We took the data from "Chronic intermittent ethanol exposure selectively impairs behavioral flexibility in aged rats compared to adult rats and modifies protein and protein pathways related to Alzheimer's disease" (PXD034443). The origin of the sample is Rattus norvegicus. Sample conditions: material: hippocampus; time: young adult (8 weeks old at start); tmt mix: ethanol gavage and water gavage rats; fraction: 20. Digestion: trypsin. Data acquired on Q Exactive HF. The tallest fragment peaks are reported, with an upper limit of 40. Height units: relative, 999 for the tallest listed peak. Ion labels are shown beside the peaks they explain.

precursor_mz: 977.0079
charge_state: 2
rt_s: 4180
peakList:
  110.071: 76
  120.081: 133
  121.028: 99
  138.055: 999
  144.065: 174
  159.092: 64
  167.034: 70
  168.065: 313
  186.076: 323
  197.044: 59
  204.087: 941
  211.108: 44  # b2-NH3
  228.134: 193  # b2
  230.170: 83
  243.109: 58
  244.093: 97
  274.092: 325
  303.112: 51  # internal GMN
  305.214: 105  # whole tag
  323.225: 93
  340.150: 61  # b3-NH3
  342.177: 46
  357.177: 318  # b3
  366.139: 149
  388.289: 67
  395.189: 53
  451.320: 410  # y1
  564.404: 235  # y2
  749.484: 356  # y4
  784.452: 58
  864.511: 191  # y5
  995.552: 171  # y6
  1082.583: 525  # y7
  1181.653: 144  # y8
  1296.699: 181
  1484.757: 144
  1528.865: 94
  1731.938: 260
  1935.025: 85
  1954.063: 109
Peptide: LNEIGMNVSMDGQLK(tmtpro)
ID confidence: 0.99
Modified residues: a TMTpro tag on K15
Molecular formula: C76[13C]7H142N20[15N]2O27S2
Calculated monoisotopic mass: 1952.0032 Da
Mass error: -1.0 ppm
Explained intensity: 35%
Cleavages seen: 9 of 14
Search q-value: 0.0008
Protein: Microtubule-associated protein (Map4, A0A8I5ZRQ1)
Position in protein: 52-66
Order not shown by the fragments: L1-N2, I4-N7, G12-Q13